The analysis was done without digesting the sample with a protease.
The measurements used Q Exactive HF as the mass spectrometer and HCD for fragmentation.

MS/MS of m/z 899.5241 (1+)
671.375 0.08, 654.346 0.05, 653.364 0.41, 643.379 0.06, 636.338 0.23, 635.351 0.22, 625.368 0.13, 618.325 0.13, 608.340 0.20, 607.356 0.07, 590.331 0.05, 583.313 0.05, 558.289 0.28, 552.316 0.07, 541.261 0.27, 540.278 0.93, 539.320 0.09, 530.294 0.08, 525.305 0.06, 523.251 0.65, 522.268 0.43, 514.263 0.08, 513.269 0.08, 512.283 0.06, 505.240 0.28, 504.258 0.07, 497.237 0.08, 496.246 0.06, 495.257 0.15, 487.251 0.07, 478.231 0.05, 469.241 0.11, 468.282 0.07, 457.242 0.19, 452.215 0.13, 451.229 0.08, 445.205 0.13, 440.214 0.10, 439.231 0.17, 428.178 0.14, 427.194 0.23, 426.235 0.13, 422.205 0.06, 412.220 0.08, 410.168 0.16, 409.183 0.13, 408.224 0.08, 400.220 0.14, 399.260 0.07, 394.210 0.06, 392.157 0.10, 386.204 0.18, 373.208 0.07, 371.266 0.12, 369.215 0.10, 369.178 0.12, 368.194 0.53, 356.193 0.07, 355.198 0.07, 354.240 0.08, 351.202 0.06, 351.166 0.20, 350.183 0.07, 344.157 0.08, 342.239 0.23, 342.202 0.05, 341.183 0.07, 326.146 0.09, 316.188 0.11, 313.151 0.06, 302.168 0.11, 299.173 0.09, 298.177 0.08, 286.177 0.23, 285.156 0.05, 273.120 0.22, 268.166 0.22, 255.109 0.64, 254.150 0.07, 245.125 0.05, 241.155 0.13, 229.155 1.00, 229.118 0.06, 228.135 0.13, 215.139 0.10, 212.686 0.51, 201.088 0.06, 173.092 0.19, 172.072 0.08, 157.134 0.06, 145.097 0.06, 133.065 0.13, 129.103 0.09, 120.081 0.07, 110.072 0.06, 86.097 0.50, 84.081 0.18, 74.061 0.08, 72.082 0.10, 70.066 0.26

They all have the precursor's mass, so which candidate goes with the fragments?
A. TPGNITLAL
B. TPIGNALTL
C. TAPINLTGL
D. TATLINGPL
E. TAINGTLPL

E fits best. Count of matched b and y ions: 0 for A, 1 for B, 1 for C, 5 for D and 8 for E.

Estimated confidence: 98%
Identified fragments:
229.155 → y2
342.239 → y3
173.092 → b2
286.177 → b3
400.220 → b4
457.242 → b5
558.289 → b6
671.375 → b7
439.231 → b5-H2O
440.214 → b5-NH3
540.278 → b6-H2O
541.261 → b6-NH3
653.364 → b7-H2O
654.346 → b7-NH3
74.061 → a1
145.097 → a2
530.294 → a6
643.379 → a7
255.109 → internal-NGT-H2O
273.120 → internal-NGT
285.156 → internal-ING
299.173 → internal-AIN
356.193 → internal-AING
369.215 → internal-GTLP
386.204 → internal-INGT
70.066 → Imm-P
86.097 → Imm-L/I